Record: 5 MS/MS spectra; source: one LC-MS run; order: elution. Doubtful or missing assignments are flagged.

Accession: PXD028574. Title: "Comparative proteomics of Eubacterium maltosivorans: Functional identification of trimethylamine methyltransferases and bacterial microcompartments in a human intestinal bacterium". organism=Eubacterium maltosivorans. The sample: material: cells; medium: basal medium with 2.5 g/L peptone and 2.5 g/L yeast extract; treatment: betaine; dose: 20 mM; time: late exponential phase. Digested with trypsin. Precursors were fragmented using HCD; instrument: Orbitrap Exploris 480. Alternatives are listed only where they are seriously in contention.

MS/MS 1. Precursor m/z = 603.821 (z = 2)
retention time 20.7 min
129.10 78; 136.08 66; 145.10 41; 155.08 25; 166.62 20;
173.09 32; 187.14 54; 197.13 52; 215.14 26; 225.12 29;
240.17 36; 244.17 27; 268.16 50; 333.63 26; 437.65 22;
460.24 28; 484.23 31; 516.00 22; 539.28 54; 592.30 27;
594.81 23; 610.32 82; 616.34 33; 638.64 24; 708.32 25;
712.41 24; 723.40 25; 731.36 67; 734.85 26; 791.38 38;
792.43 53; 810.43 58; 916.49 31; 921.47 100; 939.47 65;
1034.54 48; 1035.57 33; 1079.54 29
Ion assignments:
129.10	y1-H2O
136.08	imm Y
145.10	a2
155.08	b2-H2O
173.09	b2
187.14	internal TL-CO
197.13	internal LE(-18.01)-CO
215.14	internal TL
225.12	internal LE(-18.01)
268.16	b3-H2O
484.23	b5
539.28	y4
594.81	parent-H2O 2+
610.32	y5
723.40	y6
792.43	y7-H2O
810.43	y7
921.47	y8
1034.54	y9
Peptide candidates:
#1 ATLE(-18.01)SLAYQTK (prob. 55%)
#2 ATLES(-18.01)LAYQTK (prob. 25%)

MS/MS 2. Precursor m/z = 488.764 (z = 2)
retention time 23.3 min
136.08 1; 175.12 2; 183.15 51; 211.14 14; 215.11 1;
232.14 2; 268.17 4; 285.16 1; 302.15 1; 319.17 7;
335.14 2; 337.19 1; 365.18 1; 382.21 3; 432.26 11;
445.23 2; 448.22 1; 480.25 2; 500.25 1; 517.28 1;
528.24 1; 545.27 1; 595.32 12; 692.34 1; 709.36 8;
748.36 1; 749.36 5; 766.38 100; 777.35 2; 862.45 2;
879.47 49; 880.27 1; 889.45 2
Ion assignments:
136.08	imm Y
175.12	y1
183.15	a2
211.14	b2
215.11	y2-NH3
232.14	y2
268.17	b3
285.16	internal LGN
302.15	y3-NH3
319.17	y3
335.14	internal GNY
365.18	b4-NH3
382.21	b4
432.26	y4
448.22	internal LGNY
480.25	parent-NH3 2+
517.28	a5
528.24	b5-NH3
545.27	b5
595.32	y5
692.34	y6-NH3
709.36	y6
749.36	y7-NH3
766.38	y7
862.45	y8-NH3
879.47	y8
Peptide candidates:
#1 PLGNYLSGR (prob. 99%)

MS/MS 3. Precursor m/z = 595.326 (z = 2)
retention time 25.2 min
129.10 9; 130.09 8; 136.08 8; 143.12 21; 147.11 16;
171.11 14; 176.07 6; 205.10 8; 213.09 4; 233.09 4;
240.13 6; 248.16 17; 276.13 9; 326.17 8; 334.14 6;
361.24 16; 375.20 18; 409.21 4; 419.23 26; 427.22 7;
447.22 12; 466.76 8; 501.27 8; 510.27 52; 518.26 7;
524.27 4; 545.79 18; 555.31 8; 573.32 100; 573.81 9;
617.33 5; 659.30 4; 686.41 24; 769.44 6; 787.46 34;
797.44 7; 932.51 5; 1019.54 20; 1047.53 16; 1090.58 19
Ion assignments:
129.10	y1-H2O
130.09	y1-NH3
136.08	imm Y
143.12	a2
147.11	y1
171.11	b2
213.09	internal PD
240.13	b3-H2O
248.16	y2
326.17	internal LPD
334.14	internal SYT(-18.01)
361.24	y3
409.21	internal T(-18.01)LPD
427.22	internal PDLT
447.22	internal SYT(-18.01)L
466.76	y8 2+
501.27	y9-H2O 2+
510.27	y9 2+
545.79	y10 2+
555.31	y5-H2O
573.32	y5
617.33	b6
686.41	y6
769.44	y7
932.51	y8
1019.54	y9
1090.58	y10
Peptide candidates:
#1 VASYT(-18.01)LPDLTK (prob. 70%)
#2 VAS(-18.01)YTLPDLTK (prob. 10%)

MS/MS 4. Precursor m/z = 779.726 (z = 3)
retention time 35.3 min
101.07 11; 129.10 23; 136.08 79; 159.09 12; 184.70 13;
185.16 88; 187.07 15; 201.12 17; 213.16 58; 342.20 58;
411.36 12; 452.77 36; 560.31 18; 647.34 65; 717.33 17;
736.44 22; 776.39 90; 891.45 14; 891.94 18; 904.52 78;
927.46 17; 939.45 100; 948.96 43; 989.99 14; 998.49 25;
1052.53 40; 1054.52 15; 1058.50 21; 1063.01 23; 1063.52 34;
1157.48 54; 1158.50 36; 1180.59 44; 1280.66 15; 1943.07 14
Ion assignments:
101.07	imm Q
136.08	imm Y
185.16	a2
213.16	b2
342.20	b3
560.31	y5
647.34	y6
776.39	y7
939.45	y8
948.96	y17 2+
998.49	y18 2+
1052.53	y9
1063.01	y19 2+
1180.59	y10
Peptide candidates:
#1 VLEVN(+0.98)GDKAMVQLYESSQGLR (prob. 90%)

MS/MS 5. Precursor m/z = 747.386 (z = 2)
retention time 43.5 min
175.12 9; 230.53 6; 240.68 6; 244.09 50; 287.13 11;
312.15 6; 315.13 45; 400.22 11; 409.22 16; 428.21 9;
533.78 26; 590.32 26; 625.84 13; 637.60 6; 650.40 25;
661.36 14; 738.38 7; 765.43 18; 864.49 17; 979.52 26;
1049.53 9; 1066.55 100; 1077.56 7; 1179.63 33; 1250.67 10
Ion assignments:
175.12	y1
244.09	b3
287.13	a4
315.13	b4
400.22	a5
409.22	y3
428.21	b5
533.78	y9 2+
590.32	y10 2+
625.84	y11 2+
650.40	y5
661.36	y12 2+
738.38	parent-H2O 2+
765.43	y6
864.49	y7
979.52	y8
1049.53	y9-NH3
1066.55	y9
1179.63	y10
1250.67	y11
Peptide candidates:
#1 GDAALSDVDKIYAR (prob. 99%)